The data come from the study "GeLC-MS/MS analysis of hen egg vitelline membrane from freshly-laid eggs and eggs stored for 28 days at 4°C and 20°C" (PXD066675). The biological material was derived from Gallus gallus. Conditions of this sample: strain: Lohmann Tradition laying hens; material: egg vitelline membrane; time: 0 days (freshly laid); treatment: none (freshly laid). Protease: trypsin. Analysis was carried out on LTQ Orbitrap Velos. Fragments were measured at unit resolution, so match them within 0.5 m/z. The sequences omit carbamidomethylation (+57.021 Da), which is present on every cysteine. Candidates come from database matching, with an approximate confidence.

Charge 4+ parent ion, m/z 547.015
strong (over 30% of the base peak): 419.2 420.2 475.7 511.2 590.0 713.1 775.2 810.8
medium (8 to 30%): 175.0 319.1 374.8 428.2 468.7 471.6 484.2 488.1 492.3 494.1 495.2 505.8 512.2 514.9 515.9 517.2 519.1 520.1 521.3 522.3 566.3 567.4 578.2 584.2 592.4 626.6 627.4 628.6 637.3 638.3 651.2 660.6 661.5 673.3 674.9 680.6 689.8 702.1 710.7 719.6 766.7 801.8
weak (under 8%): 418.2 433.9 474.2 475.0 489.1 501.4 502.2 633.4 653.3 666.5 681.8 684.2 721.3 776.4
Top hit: GLWEKAFKDEDTQAM[Oxidation]PFR
Estimated confidence: 0.90
Elemental formula: C98H145N25O30S
Theoretical neutral mass: 2184.0310 Da
Cleavages seen: 5 of 17
Neutral mass: 2184.031 Da
Assignments: y1 at 175.0, y3 at 419.2, y3 M+1 at 420.2, y7++ at 433.9, y4 at 566.3, y4 M+1 at 567.4, b15+++ at 590.0, y5 at 637.3, y5 M+1 at 638.3, b11++ at 660.6, b13++ at 775.2, b14++ at 810.8